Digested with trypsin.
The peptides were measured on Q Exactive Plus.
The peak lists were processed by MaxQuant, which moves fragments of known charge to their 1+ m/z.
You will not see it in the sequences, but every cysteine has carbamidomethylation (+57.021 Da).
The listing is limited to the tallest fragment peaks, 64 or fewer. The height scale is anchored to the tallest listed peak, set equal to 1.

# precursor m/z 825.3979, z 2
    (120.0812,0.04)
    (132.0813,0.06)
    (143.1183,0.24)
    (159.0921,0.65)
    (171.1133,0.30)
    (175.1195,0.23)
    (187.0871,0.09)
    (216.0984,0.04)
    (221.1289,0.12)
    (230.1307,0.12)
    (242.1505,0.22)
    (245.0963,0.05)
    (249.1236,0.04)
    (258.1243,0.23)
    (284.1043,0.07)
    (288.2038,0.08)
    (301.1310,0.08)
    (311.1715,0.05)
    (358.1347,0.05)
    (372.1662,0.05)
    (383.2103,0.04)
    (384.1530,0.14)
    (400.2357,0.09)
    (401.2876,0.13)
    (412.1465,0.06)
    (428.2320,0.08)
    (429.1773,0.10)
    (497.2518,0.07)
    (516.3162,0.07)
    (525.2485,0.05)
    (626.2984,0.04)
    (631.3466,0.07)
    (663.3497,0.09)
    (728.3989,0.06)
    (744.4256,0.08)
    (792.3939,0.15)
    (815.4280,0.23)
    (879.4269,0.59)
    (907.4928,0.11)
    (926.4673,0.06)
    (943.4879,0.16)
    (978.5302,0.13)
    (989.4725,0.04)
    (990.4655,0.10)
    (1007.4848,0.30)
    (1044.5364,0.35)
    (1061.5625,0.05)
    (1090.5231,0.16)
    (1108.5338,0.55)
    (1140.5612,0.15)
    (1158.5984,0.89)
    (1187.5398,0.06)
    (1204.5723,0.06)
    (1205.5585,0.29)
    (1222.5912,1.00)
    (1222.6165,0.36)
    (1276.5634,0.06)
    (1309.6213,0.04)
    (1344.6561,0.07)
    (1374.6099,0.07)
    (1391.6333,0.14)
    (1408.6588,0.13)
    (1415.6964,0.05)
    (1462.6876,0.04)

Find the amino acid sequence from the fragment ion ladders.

The precursor ion (m/z 825.3979, charge 2+) has a neutral mass of 1648.781 Da.

The y series is read from the C-terminus and starts from water plus a proton (19.018):
y1 175.1195: +156.1017 = R
y2 288.2038: +113.0843 = L/I
y3 401.2876: +113.0838 = L/I
y4 516.3162: +115.0286 = D
y5 663.3497: +147.0335 = M(+15.99)
y6 792.3939: +129.0442 = E
y7 879.4269: +87.0330 = S
y8 1007.4848: +128.0579 = Q
y9 1108.5338: +101.0490 = T
y11 1408.6588: +300.1250 = maybe H + Y, or N + W; order not shown
Last y ion to MH+: 241.13 = maybe L/I + Q; order not shown

b-ion series, N-terminus onward, starting at 1.007 (a proton):
b2 171.1133: +170.1060 = maybe A + V, or G + L/I; order not shown
b3 242.1505: +71.0372 = A
b4 428.2320: +186.0815 = W

Joining the ladders at b 428.2320 and y 1108.5338: 114.03 = N

Combined: {170.1060}AWNTQSEM[Oxidation]DLLR. These steps give only the mass of each gap. L stands for leucine or isoleucine, which have the same mass.

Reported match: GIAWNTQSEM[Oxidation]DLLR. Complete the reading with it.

170.1060: GI, 170.106 by calculation
Whole peptide: calculated 1648.788 Da, measured 1648.781.

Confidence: high, 99%
Peak annotations: a2 (143.1183) | imm. W (159.0921) | b2 (171.1133) | y1 (175.1195) | internal-NT (216.0984) | internal-AW-CO (230.1307) | b3 (242.1505) | internal-AW (258.1243) | y2 (288.2038) | internal-WN (301.1310) | internal-AWN (372.1662) | a4 (400.2357) | y3 (401.2876) | b4 (428.2320) | y4 (516.3162) | b5-NH3 (525.2485) | b6-NH3 (626.2984) | y5 (663.3497) | y6-CH4SO (728.3989) | y6 (792.3939) | y7-CH4SO (815.4280) | y7 (879.4269) | y8-CH4SO (943.4879) | y8-H2O (989.4725) | y8-NH3 (990.4655) | y8 (1007.4848) | y9-CH4SO (1044.5364) | y9-H2O (1090.5231) | y9 (1108.5338) | y10-H2O (1204.5723) | y10-NH3 (1205.5585) | y11-CH4SO (1344.6561) | y11-NH3 (1391.6333) | y11 (1408.6588) | y12-CH4SO (1415.6964)